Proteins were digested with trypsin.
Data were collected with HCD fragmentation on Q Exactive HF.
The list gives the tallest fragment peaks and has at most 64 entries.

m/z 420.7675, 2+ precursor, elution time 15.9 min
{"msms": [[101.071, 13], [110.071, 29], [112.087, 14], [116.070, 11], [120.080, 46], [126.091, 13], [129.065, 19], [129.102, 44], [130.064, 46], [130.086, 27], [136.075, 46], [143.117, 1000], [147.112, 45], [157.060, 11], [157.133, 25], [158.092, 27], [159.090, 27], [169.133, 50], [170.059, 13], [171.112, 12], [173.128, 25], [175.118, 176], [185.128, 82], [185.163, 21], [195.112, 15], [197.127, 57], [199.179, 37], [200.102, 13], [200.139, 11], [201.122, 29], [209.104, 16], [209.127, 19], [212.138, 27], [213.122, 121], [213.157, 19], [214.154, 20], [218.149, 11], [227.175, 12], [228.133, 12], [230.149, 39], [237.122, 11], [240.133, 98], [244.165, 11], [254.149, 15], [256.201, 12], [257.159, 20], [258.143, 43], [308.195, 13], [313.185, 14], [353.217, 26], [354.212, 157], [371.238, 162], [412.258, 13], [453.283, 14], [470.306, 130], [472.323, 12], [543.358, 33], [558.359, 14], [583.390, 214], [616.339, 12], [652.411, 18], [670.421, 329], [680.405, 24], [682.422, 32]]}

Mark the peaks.
a1+	143.12
y6+	670.42
y5+	583.39
y1+	175.12
y3+	371.24
y3-NH3+	354.21
b2-H2O+	240.13
internal-VP	197.13
internal-VP-CO	169.13
b2+	258.14
a2+	230.15
internal-SI	201.12
y1-NH3+	158.09
b3-H2O+	353.22
internal-SI-CO	173.13
internal-IV-CO	185.16
y2-NH3+	257.16
internal-IV	213.16
y6-H2O+	652.41
y4-NH3+	453.28
R-NH3 immonium	112.09
precursor-NH3++	412.26
b1+	171.11

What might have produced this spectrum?
(+57.02)-LSIVPVR
Estimated confidence: fairly confident, 85%
Close rivals: -

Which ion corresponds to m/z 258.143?
m/z 258.143, ion b2+, the first 2 residues (LS), charge 1+.

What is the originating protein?
Small ribosomal subunit protein uS5 (RPS2, P15880), residues 160 to 166.

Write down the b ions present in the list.
b1 and b2.

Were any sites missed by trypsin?
Count: 0.